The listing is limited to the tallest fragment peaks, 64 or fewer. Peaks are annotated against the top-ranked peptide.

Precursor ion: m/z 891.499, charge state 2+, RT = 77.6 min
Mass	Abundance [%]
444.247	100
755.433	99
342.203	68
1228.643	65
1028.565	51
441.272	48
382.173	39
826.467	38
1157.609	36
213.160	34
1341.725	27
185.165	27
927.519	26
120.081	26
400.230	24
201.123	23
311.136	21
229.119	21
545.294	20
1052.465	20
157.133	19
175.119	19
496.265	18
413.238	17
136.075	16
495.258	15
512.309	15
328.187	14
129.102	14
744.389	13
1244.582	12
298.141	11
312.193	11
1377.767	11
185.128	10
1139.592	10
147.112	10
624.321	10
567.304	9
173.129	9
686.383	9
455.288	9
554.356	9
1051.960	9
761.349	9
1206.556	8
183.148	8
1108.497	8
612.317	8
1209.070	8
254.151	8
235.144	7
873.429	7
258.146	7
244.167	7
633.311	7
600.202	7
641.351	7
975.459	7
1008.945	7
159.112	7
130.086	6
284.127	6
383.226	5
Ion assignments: 147.112 -> y1 | 444.247 -> y4 | 545.294 -> y5 | 755.433 -> y7 | 826.467 -> y8 | 927.519 -> y9 | 1028.565 -> y10 | 1157.609 -> y11 | 1228.643 -> y12 | 1341.725 -> y13 | 213.160 -> b2 | 342.203 -> b3 | 441.272 -> b4 | 554.356 -> b5 | 129.102 -> y1-H2O | 130.086 -> y1-NH3 | 258.146 -> y2-H2O | 641.351 -> y6-NH3 | 1139.592 -> y11-H2O | 185.165 -> a2 | 157.133 -> int. IA-CO | 185.128 -> int. IA | 201.123 -> int. VE-CO | 229.119 -> int. VE | 298.141 -> int. PAE | 312.193 -> int. PLT | 328.187 -> int. VEV | 413.238 -> int. EVIA
Match: IVEVIAETTAPLTPAEK (near certain, 99%)
Calculated mass: 1780.9822 Da; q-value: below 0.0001; Precursor neutral mass: 1780.983 Da

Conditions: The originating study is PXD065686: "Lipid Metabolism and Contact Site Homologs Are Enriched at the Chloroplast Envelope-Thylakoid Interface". Sample organism: Lathyrus oleraceus. Conditions of this sample: material: chloroplast membrane fraction; extract: sucrose gradient membrane fraction, in-gel tryptic digest. Proteolytic enzyme: trypsin. The mass spectrometer used for acquisition was Orbitrap Eclipse.